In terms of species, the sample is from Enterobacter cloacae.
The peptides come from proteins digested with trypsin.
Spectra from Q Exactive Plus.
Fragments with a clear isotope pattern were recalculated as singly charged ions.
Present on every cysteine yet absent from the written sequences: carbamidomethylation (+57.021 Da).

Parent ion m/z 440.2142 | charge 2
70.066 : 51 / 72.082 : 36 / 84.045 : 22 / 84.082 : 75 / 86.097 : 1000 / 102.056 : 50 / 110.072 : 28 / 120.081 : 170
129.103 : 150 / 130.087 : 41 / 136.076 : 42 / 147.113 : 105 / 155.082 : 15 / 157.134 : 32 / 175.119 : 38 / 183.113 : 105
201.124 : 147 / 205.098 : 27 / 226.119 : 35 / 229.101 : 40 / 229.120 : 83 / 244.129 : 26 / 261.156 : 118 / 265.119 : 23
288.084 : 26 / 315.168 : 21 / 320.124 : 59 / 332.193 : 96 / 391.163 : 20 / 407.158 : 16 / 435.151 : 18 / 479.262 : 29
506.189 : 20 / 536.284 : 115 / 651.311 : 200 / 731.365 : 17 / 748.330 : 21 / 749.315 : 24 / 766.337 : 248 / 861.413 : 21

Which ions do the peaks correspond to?
84.082 imm. K-NH3 | 86.097 imm. L/I | 120.081 imm. F | 129.103 y(1)-H2O | 130.087 y(1)-NH3 | 147.113 y(1) | 201.124 a(2) | 205.098 int GF | 229.120 b(2) | 244.129 y(2)-NH3 | 261.156 y(2) | 288.084 int DN(+0.98)G | 315.168 y(3)-NH3 | 320.124 int N(+0.98)GF | 332.193 y(3) | 391.163 int N(+0.98)GFA | 435.151 int DN(+0.98)GF | 479.262 y(4) | 536.284 y(5) | 651.311 y(6) | 748.330 y(7)-H2O | 749.315 y(7)-NH3 | 766.337 y(7)

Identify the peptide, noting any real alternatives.
1) LDN(+0.98)GFANK | very strong